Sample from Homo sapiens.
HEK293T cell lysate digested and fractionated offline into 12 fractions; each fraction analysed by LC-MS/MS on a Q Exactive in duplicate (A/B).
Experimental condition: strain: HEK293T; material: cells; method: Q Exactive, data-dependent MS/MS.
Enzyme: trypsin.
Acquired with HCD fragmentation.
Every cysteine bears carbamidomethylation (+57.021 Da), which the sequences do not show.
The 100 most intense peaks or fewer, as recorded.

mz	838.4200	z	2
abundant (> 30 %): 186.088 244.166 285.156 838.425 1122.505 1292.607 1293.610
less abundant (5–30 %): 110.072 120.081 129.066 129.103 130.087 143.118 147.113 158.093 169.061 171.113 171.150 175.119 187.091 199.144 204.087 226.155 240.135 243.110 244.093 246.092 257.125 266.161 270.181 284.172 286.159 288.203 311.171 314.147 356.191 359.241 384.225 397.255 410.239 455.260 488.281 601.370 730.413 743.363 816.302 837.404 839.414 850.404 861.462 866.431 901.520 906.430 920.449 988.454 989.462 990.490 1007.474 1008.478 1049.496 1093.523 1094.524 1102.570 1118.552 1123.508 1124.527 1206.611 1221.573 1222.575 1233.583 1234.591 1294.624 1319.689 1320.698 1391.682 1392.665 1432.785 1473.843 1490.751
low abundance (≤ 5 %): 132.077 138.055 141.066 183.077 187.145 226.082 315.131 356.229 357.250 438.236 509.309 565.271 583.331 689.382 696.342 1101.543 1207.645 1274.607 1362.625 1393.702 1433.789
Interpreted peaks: 147.113 = y1 +K | 284.172 = y2 +H | 397.255 = y3 +L | 583.331 = y4 +W | 743.363 = y5 +C | 906.430 = y6 +Y | 1007.474 = y7 +T | 1122.505 = y8 +D | 1221.573 = y9 +V | 1292.607 = y10 +A | 1391.682 = y11 +V | 696.342 = y11++ | 1490.751 = y12 +V | 186.088 = b2 +GQ | 285.156 = b3 +V | 384.225 = b4 +V | 455.260 = b5 +A | 1392.665 = b12 | 129.103 = y1-H2O | 130.087 = y1-NH3 | 266.161 = y2-H2O | 1274.607 = y10-H2O | 169.061 = b2-NH3 | 438.236 = b5-NH3 | 158.093 = a2 | 356.229 = a4 | 143.118 = int. VA-CO | 171.113 = int. VA | 171.150 = int. VV-CO | 199.144 = int. VV | 270.181 = int. VVA | 110.072 = immonium H | 187.091 = b2 isotope | 286.159 = b3 isotope | 1008.478 = y7 isotope | 1123.508 = y8 isotope | 1222.575 = y9 isotope | 1293.610 = y10 isotope | 1294.624 = y10 2nd isotope
ID: GQVVAVDTYCWLHK
Reliability: 99%
Other candidates: none in contention
Calculated mass: 1674.8188 Da
Backbone bonds with an ion: 12 of 13
Organism: Homo sapiens